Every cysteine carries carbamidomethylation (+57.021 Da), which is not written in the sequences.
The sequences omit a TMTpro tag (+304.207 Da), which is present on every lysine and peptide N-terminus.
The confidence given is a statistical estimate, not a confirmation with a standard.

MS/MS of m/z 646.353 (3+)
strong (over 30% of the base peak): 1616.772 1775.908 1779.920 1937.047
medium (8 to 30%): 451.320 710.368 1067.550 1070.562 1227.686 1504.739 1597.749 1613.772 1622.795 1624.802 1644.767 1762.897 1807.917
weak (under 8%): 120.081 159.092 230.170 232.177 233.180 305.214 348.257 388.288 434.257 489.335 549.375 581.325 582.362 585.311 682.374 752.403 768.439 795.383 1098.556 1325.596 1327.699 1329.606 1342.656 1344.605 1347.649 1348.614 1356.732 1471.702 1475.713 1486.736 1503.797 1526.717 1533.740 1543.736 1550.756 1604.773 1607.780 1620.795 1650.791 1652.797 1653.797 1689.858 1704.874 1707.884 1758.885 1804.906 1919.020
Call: unidentified

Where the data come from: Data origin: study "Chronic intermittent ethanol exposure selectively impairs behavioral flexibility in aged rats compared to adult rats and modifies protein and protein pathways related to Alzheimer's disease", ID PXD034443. Sample source (organism): Rattus norvegicus. Recorded for this sample: material: hippocampus; time: aged (70 weeks old at start); tmt mix: ethanol gavage and water gavage rats; fraction: 12. The proteins were cleaved with trypsin. Mass spectrometer used: Q Exactive HF.